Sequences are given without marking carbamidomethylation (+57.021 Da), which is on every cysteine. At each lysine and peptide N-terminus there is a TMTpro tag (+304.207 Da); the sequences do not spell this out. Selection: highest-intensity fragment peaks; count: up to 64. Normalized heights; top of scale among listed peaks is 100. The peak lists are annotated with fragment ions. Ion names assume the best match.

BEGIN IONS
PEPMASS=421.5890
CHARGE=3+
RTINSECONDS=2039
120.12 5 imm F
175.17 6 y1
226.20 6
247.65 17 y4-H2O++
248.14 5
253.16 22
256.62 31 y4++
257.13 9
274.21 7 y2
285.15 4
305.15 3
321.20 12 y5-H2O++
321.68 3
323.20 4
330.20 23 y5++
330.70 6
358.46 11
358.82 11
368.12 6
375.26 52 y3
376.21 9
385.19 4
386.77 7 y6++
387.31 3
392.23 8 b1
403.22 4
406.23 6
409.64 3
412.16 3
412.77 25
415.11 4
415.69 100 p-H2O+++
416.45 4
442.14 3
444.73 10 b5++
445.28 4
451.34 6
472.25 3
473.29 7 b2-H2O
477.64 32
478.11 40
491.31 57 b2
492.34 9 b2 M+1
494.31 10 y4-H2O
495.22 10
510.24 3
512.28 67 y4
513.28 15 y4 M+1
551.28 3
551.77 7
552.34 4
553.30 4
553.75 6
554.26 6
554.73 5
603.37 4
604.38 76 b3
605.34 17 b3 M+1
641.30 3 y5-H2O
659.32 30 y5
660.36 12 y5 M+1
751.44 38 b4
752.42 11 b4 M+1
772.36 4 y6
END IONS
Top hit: SVLFHTVR
Certainty: almost certain, 99%
Chemical formula: C52[13C]7H96N14[15N]2O14 | Monoisotopic mass: 1261.7467 Da | Precursor mass error: -1.2 ppm | Bonds covered: 7 of 7 | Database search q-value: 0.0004 | Source protein: Mitogen-activated protein kinase kinase kinase kinase 1 (MAP4K1, Q92918) | Location: 685-692 | Taxon: Homo sapiens | Observed mass: 1261.745 Da

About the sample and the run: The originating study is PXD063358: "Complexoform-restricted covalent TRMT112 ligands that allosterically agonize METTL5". The origin of the sample is Homo sapiens. Sample details: strain: Ramos; material: cells; extract: streptavidin enrichment of probe-labelled proteins (protein-directed ABPP); method: TMT multiplex, MS3, Orbitrap; multiplexed conditions: DMSO or competitors FWG-1A, FWG-1B, FWG-2A, FWG-2B (50 µM, 3 h) followed by alkyne probes FWG-3A, FWG-3B, FWG-4A, FWG-4B (10 µM, 1 h); fraction: 10. Protein digestion was performed with trypsin. Peptides were fragmented with CID. Fragment masses are of low resolution, good to about 0.5 m/z.